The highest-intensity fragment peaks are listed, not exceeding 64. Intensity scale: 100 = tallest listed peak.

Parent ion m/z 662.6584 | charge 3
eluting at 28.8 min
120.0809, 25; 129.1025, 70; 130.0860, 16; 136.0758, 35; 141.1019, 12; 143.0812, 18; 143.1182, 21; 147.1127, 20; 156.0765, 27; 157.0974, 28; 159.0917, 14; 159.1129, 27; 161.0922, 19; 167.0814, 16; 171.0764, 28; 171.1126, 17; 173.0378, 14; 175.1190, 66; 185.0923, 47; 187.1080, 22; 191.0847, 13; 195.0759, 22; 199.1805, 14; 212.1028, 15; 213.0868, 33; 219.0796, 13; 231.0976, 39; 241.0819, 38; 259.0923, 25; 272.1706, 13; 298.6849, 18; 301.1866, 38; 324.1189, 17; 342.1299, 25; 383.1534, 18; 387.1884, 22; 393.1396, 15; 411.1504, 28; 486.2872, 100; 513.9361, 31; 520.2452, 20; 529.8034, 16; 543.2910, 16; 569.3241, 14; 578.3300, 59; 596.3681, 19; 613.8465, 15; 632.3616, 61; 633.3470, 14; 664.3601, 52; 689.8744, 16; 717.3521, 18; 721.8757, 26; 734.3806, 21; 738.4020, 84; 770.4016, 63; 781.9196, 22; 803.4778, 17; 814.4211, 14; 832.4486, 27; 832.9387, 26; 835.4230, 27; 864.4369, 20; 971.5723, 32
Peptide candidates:
#1 EETSPDGIM(+15.99)TEALPPARR (high, 90%)
Chemical formula: C82H136N24O31S
Explained intensity: 31%
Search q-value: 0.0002
Measured neutral mass: 1984.953 Da
Residues whose order the peaks leave open: T3-S4, G7-L13, P14-R17
Fragment ions: 738.4020 (y14-64^2) | 175.1190 (y1) | 770.4016 (y14^2) | 632.3616 (y12-64^2) | 664.3601 (y12^2) | 231.0976 (a2) | 241.0819 (b2-18) | 721.8757 (y13^2) | 342.1299 (b3-18) | 259.0923 (b2) | 864.4369 (y16^2) | 596.3681 (y5) | 298.6849 (y5^2) | 689.8744 (y13-64^2)

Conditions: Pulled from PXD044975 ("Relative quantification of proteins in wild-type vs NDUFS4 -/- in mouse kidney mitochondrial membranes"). The sample was taken from Mus musculus. The study examines how loss of complex I subunit NDUFS4, in a mouse model of Leigh syndrome, affects complex I structure, assembly and function. This dataset gives label-free relative quantification of proteins in kidney mitochondrial membranes from wild-type and ndufs4 knockout littermates, with repeated injections of one sample per genotype. Experimental condition: material: kidney mitochondrial membranes; genotype: wild type; health: healthy; time: age 4-5 weeks. Protease: trypsin. Instrument and fragmentation method: Q Exactive HF, HCD.